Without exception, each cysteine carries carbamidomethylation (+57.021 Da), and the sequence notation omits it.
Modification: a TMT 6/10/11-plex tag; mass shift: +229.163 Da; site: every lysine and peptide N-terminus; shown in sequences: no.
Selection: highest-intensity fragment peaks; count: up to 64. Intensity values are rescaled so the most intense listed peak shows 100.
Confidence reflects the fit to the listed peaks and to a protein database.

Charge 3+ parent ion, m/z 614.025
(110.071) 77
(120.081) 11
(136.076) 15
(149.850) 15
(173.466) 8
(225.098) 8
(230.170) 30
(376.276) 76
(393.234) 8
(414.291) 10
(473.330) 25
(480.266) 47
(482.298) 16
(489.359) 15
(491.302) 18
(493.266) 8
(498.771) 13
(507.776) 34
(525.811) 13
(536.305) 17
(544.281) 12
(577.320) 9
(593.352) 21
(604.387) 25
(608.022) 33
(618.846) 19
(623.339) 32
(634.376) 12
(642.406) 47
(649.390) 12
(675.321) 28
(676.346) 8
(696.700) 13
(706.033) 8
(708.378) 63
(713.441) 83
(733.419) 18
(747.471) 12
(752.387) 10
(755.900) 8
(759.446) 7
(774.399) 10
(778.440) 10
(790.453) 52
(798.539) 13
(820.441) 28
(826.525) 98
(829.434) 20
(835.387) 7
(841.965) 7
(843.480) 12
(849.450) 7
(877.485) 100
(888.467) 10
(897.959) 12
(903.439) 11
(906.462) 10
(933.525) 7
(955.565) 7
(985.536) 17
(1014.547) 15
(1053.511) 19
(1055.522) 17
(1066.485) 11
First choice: AIIDAIHSGELDK
Assignment confidence: 0.99
PTMs: only the fixed ones; Intensity explained: 53%; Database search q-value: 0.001; Stretches of unproven order: A1-I2, I3-D4, G9-E10
Interpreted peaks:
(110.071) 77 <immonium H>
(120.081) 11 <unassigned>
(136.076) 15 <unassigned>
(149.850) 15 <unassigned>
(173.466) 8 <unassigned>
(225.098) 8 <int. HS>
(230.170) 30 <whole tag>
(376.276) 76 <y1>
(393.234) 8 <unassigned>
(414.291) 10 <b2>
(473.330) 25 <unassigned>
(480.266) 47 <unassigned>
(482.298) 16 <b7++>
(489.359) 15 <unassigned>
(491.302) 18 <y2>
(493.266) 8 <unassigned>
(498.771) 13 <y7-H2O++>
(507.776) 34 <y7++>
(525.811) 13 <b8++>
(536.305) 17 <unassigned>
(544.281) 12 <unassigned>
(577.320) 9 <unassigned>
(593.352) 21 <unassigned>
(604.387) 25 <y3>
(608.022) 33 <precursor-H2O+++>
(618.846) 19 <b10++>
(623.339) 32 <unassigned>
(634.376) 12 <unassigned>
(642.406) 47 <b4>
(649.390) 12 <unassigned>
(675.321) 28 <unassigned>
(676.346) 8 <unassigned>
(696.700) 13 <unassigned>
(706.033) 8 <unassigned>
(708.378) 63 <unassigned>
(713.441) 83 <b5>
(733.419) 18 <unassigned>
(747.471) 12 <unassigned>
(752.387) 10 <unassigned>
(755.900) 8 <unassigned>
(759.446) 7 <unassigned>
(774.399) 10 <unassigned>
(778.440) 10 <unassigned>
(790.453) 52 <y5>
(798.539) 13 <unassigned>
(820.441) 28 <unassigned>
(826.525) 98 <b6>
(829.434) 20 <unassigned>
(835.387) 7 <unassigned>
(841.965) 7 <unassigned>
(843.480) 12 <unassigned>
(849.450) 7 <unassigned>
(877.485) 100 <y6>
(888.467) 10 <unassigned>
(897.959) 12 <unassigned>
(903.439) 11 <unassigned>
(906.462) 10 <unassigned>
(933.525) 7 <unassigned>
(955.565) 7 <unassigned>
(985.536) 17 <unassigned>
(1014.547) 15 <y7>
(1053.511) 19 <unassigned>
(1055.522) 17 <unassigned>
(1066.485) 11 <unassigned>

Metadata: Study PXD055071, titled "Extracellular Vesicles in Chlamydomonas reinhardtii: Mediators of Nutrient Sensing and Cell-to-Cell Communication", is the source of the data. The sample under study is from Chlamydomonas reinhardtii. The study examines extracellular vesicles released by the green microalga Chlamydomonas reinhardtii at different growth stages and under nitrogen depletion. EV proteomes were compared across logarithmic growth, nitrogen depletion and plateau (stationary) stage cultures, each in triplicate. Enzyme used for proteolysis: trypsin. Note that the data were acquired on Orbitrap Fusion with HCD fragmentation.